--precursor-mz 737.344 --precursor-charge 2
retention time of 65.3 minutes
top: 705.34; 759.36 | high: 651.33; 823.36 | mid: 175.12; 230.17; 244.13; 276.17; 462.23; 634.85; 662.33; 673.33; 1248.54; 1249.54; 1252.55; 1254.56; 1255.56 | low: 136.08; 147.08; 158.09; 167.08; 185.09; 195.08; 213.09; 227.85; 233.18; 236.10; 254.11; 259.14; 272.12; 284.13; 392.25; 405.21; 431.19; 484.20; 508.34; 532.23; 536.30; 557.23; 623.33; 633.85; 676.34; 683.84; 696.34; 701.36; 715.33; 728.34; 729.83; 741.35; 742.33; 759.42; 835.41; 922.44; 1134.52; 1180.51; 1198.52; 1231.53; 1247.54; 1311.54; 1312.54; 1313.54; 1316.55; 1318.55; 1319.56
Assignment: [+304.2071]-SGSDPSSM[+15.9949]ETR
Estimated probability: 99%
PTMs: a TMTpro tag on the N-terminus and oxidation on M8
Formula: C51[13C]7H97N15[15N]2O25S
Theoretical neutral mass: 1472.6738 Da
Matched intensity: 64%
Protein: Glutaryl-CoA dehydrogenase, mitochondrial (GCDH, Q92947)
Location: 184-194
Termini: one end was not made by the enzyme
Order not fixed by the main ion series: G2-S3, P5-S6
Matched peaks:
| m/z | ion |
|---|---|
| 158.09 | y1-17 |
| 175.12 | y1 |
| 254.11 | internal-PSS-18 |
| 259.14 | y2-17 |
| 272.12 | internal-PSS |
| 276.17 | y2 |
| 392.25 | b1 |
| 405.21 | y3 |
| 536.30 | b3 |
| 623.33 | a4 |
| 651.33 | b4 |
| 705.34 | p-64^2+ |
| 728.34 | p-18^2+ |
| 759.36 | y7-64 |
| 823.36 | y7 |
| 835.41 | b6 |
| 922.44 | b7 |
| 1134.52 | b9-64 |
| 1180.51 | b9-18 |
| 1198.52 | b9 |

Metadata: Sampled organism(s): Homo sapiens. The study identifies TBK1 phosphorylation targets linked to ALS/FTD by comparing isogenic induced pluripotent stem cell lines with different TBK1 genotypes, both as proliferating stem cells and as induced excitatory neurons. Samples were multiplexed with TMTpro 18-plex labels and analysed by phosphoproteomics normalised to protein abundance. The protein sample was treated with trypsin for digestion. Peptide fragmentation: HCD.